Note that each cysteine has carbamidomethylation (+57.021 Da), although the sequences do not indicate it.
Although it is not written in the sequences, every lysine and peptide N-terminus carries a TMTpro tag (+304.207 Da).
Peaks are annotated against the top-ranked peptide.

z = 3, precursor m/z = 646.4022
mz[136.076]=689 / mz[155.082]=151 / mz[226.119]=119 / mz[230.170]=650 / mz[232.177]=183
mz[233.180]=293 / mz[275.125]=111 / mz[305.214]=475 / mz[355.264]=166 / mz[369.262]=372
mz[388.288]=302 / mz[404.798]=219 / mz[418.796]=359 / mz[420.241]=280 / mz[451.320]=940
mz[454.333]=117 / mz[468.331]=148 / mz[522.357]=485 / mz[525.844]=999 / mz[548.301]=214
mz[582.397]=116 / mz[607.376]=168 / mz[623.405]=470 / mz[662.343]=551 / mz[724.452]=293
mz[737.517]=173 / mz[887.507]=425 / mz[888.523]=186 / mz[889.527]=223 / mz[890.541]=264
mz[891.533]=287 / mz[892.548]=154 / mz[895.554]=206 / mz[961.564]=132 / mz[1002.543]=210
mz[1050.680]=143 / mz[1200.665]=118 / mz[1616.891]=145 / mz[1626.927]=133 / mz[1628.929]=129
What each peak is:
136.076: Y immonium
305.214: tag ion
369.262: b1++
418.796: b2++
451.320: y1
468.331: b3++
522.357: y2
525.844: b4++
607.376: b5++
623.405: y3
724.452: y4
737.517: b1
887.507: y5
1002.543: y6
1050.680: b4
Likeliest peptide: KVVDYTTAK - high
Modified residues: only the fixed ones | Calculated mass: 1936.1815 Da | Share of listed intensity explained: 54% | Backbone bonds with an ion: 8 of 8 | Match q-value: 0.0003 | Protein match: Ras-related protein Rab-1A (Rab1a, P62821) | Species: Mus musculus | Order not shown by the fragments: none

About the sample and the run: This sample is of Mus musculus origin. Experimental condition: run type: fraction series; material: leukemia cells from xenograft; health: CRLF2-rearranged Ph-like B-cell acute lymphoblastic leukemia; treatment: ruxolitinib in vivo; extract: TiO2 phosphopeptide enrichment; mixed channels: ruxolitinib 0, 3, 7, 28, 56 days in two xenograft models; fraction: 20. Proteolysis: trypsin. Instrument: Q Exactive HF (fragmentation by HCD).